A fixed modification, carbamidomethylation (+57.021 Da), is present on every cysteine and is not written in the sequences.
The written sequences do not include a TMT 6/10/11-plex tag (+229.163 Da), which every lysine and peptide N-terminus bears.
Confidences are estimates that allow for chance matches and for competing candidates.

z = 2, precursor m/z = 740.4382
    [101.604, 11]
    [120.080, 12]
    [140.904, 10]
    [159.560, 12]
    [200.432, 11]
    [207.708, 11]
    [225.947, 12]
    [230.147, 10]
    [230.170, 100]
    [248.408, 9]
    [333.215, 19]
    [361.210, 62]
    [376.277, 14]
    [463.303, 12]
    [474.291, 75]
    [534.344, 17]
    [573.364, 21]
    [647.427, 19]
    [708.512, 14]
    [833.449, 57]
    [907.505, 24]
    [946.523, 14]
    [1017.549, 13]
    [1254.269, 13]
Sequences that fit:
- MLVMELASK [99%]
Modified residues: only the fixed ones | Monoisotopic mass: 1478.8606 Da | Error: +0.8 ppm | Order not shown by the fragments: M4-E5
Peak labels: 230.170 tag ion; 474.291 b2; 361.210 b1; 833.449 b5; 907.505 y6; 573.364 b3; 647.427 y4; 333.215 a1; 534.344 y3; 946.523 b6; 376.277 y1; 1017.549 b7; 463.303 y2

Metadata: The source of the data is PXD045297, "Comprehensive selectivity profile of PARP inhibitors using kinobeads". Taxon: Homo sapiens. Sample conditions: material: lysate mix of HEK293, K-562, HepG2 cells and placenta; method: kinobeads pull-down, TMT labelled. Proteolytic enzyme: trypsin.